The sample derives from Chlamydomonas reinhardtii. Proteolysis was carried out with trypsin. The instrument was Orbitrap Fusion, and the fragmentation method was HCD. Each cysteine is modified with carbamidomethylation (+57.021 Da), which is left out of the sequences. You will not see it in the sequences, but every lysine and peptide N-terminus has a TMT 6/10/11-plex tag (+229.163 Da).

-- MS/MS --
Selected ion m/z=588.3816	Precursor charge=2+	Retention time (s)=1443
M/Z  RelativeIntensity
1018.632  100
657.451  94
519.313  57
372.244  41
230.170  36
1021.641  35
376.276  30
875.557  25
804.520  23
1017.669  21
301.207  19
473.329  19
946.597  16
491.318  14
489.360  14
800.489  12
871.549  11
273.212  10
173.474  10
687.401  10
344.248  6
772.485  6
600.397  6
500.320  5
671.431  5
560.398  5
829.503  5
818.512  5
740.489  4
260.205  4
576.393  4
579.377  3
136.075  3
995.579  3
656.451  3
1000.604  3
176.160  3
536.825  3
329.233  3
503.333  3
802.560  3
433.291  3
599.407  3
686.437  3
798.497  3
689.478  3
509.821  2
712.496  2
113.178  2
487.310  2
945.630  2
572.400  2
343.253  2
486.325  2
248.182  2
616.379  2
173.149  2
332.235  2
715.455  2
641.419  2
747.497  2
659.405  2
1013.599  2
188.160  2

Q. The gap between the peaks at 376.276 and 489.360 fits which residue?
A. The gap is 113.084, which matches leucine or isoleucine (L/I), residue mass 113.084.

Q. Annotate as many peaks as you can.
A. 230.170: tag ion | 273.212: a1+ | 301.207: b1+ | 329.233: y4++ | 344.248: a2+ | 372.244: b2+ | 376.276: y1+ | 489.360: y2+ | 491.318: a3+ | 519.313: b3+ | 560.398: y3+ | 579.377: prec-H2O++ | 657.451: y4+ | 659.405: a5+ | 687.401: b5+ | 800.489: b6+ | 804.520: y5+ | 875.557: y6+

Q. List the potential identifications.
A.
1) AAFPALK 0.99

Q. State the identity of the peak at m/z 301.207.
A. The ion at m/z 301.207 is b1+, corresponding to the first residue (A), charge 1+.